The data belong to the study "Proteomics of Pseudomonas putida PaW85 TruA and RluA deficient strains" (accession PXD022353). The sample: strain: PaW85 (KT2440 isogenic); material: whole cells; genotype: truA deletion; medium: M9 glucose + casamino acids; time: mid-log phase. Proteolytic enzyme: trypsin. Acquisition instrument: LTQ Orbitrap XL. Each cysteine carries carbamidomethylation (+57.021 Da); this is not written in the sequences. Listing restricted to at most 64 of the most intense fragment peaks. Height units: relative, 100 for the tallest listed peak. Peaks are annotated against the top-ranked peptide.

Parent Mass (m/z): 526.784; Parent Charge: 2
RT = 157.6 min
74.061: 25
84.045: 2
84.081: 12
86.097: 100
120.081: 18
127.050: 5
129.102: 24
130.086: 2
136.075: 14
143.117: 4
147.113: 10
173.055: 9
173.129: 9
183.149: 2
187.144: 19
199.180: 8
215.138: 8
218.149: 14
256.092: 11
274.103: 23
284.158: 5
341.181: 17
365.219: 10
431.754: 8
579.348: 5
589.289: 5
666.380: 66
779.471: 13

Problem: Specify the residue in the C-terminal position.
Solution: K, lysine.

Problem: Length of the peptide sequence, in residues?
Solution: Residue count: 10.

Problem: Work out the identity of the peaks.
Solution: T immonium 74.061; K-NH3 immonium 84.081; L/I immonium 86.097; F immonium 120.081; y1-H2O 129.102; y1-NH3 130.086; y1 147.113; b2 173.055; internal TL-CO 187.144; internal TL 215.138; y2 218.149; b3-H2O 256.092; b3 274.103; y3 365.219; y8-H2O(2+) 431.754; y5 579.348; y6 666.380; y7 779.471

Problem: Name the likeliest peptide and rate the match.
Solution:
- GDTLSTLFAK: very high

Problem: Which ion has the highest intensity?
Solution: The ion L/I immonium accounts for m/z 86.097: the immonium ion of leucine or isoleucine.

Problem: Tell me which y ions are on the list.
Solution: y1, y2, y3, y5, y6 and y7.

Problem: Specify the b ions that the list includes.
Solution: b2 and b3.